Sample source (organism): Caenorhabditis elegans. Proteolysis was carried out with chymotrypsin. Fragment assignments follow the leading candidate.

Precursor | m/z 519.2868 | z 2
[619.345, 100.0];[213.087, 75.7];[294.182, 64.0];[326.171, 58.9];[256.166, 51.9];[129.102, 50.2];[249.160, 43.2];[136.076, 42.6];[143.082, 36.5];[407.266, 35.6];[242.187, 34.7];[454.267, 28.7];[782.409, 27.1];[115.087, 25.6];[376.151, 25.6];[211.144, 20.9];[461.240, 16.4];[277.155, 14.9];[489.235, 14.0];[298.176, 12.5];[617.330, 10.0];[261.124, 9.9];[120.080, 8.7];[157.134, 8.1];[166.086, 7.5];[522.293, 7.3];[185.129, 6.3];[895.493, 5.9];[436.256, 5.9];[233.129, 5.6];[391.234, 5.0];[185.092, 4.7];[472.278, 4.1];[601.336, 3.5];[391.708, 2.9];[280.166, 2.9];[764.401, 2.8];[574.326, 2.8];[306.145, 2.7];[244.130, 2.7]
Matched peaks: 166.086 -> y1+; 294.182 -> y2+; 407.266 -> y3+; 522.293 -> y4+; 619.345 -> y5+; 782.409 -> y6+; 391.708 -> y6++; 895.493 -> y7+; 143.082 -> b2+; 256.166 -> b3+; 277.155 -> y2-NH3+; 601.336 -> y5-H2O+; 764.401 -> y6-H2O+; 115.087 -> a2+; 157.134 -> internal AL-CO; 185.092 -> internal PD-CO; 185.129 -> internal AL; 213.087 -> internal PD; 233.129 -> internal YP-CO; 242.187 -> internal IK; 261.124 -> internal YP; 326.171 -> internal PDI; 376.151 -> internal YPD; 454.267 -> internal PDIK; 489.235 -> internal LYPD; 120.080 -> Imm-F; 136.076 -> Imm-Y
Proposed peptide: AALYPDIKF
Conf.: high
Modified residues: none | Formula: C51H76N10O13 | Monoisotopic mass: 1036.5593 Da | Explained intensity: 80% | Protein: Probable isocitrate dehydrogenase [NAD] subunit alpha, mitochondrial (idha-1, Q93714) | Residues: 212-220 | Protein's organism: Caenorhabditis elegans | Precursor neutral mass: 1036.559 Da